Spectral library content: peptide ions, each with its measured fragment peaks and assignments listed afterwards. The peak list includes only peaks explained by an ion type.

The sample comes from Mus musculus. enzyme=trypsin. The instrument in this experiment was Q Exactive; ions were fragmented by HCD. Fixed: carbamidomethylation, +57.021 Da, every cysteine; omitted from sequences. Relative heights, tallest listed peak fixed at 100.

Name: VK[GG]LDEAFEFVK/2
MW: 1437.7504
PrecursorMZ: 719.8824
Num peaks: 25
102.055 5 Imm-E
120.081 44 Imm-F
129.102 41 y1-H2O
130.086 14 y1-NH3
147.113 28 y1
228.170 3 y2-H2O
246.181 14 y2
277.118 4 internal FE
316.113 3 internal DEA
342.215 19 b2
356.228 13 internal K[GG]L
393.248 25 y3
455.298 11 b3
459.245 3 b7^2+
522.290 10 y4
669.362 13 y5
670.350 24 y10^2+
740.398 17 y6
869.437 15 y7
917.464 4 b7
984.470 40 y8
1046.515 11 b8
1079.533 4 y9-H2O
1097.552 100 y9
1193.572 5 b9
Confidence: 99%